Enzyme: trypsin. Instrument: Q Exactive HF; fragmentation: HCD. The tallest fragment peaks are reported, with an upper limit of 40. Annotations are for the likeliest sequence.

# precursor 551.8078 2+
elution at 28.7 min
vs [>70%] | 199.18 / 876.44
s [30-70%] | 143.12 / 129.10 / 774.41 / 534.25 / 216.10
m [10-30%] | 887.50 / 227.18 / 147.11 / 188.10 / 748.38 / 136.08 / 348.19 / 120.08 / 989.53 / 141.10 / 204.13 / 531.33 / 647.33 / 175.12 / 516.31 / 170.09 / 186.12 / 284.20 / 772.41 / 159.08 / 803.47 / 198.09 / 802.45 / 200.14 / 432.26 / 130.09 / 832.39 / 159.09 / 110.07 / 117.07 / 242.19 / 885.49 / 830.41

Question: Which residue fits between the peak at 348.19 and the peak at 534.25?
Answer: The distance between the peaks is 186.06, which fits the residue mass of glutamate (E) with carbamidomethylation, 186.06.

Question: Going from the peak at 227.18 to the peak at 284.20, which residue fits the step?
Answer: The interval measures 57.02 and matches glycine (G), residue mass 57.02.

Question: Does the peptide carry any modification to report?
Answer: Yes, it has carbamidomethylation on E7.

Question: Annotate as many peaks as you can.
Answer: 147.11 (y1) | 348.19 (y3) | 534.25 (y4) | 647.33 (y5) | 748.38 (y6) | 876.44 (y8) | 989.53 (y9) | 227.18 (b2) | 284.20 (b3) | 129.10 (y1-H2O) | 130.09 (y1-NH3) | 199.18 (a2)

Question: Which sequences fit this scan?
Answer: ILGATIE[Carbamidomethyl]NSK
Est. probability: 90%

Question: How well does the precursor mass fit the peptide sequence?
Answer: Referenced to the computed m/z of 551.8088, the error is -1.8 ppm.

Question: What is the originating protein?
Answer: Keratin, type I cytoskeletal 19 (A0A3Q2L5E0), residues 141 to 150.

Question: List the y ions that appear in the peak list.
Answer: y1, y3, y4, y5, y6, y8 and y9.